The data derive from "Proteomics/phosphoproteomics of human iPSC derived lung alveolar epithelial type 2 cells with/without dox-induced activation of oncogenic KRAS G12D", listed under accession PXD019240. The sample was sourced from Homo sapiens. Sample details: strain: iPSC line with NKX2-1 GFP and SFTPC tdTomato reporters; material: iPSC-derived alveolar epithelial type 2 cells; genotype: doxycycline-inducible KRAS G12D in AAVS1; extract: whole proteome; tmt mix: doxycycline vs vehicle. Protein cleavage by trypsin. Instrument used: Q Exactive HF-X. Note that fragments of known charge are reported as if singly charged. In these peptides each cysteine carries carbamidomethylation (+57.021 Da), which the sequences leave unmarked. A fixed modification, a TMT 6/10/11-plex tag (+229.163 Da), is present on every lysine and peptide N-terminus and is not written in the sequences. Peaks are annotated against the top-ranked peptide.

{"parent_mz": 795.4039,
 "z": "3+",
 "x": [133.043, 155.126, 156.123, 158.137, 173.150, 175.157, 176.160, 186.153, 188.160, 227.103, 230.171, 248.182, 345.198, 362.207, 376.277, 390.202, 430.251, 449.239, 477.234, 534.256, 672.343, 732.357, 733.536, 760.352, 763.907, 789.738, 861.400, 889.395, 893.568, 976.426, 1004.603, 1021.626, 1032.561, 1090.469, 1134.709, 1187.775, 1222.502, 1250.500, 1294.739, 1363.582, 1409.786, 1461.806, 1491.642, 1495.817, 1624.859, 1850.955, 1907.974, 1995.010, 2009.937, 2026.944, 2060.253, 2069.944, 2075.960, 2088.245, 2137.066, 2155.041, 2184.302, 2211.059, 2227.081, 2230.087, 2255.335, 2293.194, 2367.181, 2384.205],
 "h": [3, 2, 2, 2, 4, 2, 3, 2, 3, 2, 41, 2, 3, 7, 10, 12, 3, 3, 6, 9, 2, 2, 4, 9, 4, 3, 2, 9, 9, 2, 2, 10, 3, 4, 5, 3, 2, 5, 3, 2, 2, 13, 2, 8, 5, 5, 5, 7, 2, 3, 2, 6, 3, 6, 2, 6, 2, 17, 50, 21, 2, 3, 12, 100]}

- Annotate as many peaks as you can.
  y1 +K 376.277, y2 +K 733.536, y3 +C 893.568, y4 +Q 1021.626, y5 +L 1134.709, y6 +C 1294.739, y8 +SN 1495.817, y9 +E 1624.859, y11 +PE 1850.955, y12 +G 1907.974, y13 +S 1995.010, b1 +C 390.202, b2 +S 477.234, b3 +G 534.256, b5 +PE 760.352, b6 +E 889.395, b7 +S 976.426, b8 +N 1090.469, b9 +C 1250.500, b10 +L 1363.582, b11 +Q 1491.642, y4-NH3 1004.603, a1 362.207, a2 449.239, a5 732.357, a6 861.400, a9 1222.502, p-NH3³⁺ 789.738, p 2384.205, Imm-C(cam) 133.043, whole tag 230.171

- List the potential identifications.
  CSGPEESNCLQCKK 99%

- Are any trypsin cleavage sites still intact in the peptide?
  Total missed: 1 (after K13).